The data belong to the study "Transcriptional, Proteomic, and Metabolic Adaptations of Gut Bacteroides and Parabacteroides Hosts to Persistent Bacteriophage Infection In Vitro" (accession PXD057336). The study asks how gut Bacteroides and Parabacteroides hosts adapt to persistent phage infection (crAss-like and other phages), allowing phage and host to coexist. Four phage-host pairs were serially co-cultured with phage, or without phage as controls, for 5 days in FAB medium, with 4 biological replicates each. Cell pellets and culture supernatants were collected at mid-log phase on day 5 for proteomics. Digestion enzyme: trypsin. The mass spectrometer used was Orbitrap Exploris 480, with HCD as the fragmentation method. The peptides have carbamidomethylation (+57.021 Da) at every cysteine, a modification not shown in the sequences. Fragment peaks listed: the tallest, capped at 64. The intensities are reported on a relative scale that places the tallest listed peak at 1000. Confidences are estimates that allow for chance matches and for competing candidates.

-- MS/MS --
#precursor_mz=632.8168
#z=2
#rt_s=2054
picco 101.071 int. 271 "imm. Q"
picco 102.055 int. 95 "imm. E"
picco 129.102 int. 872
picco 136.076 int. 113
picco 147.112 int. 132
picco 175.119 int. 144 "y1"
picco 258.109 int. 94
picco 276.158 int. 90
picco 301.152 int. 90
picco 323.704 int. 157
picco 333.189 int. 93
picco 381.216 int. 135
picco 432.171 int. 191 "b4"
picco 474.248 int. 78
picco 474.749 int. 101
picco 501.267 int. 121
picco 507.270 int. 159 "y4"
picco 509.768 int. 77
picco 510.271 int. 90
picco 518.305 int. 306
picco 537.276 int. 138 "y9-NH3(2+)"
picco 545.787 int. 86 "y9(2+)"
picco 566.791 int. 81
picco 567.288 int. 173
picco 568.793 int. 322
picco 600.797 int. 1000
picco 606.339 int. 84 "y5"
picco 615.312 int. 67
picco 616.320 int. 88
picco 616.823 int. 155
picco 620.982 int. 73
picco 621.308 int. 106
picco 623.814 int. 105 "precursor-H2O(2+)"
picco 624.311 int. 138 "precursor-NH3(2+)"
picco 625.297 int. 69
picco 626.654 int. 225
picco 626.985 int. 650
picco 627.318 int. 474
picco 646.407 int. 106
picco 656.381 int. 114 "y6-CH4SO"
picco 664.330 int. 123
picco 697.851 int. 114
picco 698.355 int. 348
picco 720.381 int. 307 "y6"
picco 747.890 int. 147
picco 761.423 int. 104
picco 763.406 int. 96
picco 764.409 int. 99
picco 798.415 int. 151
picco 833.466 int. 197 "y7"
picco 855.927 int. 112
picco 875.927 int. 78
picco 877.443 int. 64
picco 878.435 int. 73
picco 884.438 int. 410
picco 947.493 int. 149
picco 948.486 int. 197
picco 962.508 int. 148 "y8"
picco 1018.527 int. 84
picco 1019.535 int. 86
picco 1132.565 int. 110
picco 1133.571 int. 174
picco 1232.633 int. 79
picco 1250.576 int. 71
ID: SSQEINVGM[+15.9949]KR
Estimated confidence: secure, 99%
PTMs: oxidation on M9 | Elemental formula: C50H89N17O19S | Backbone bonds with an ion: 7 of 10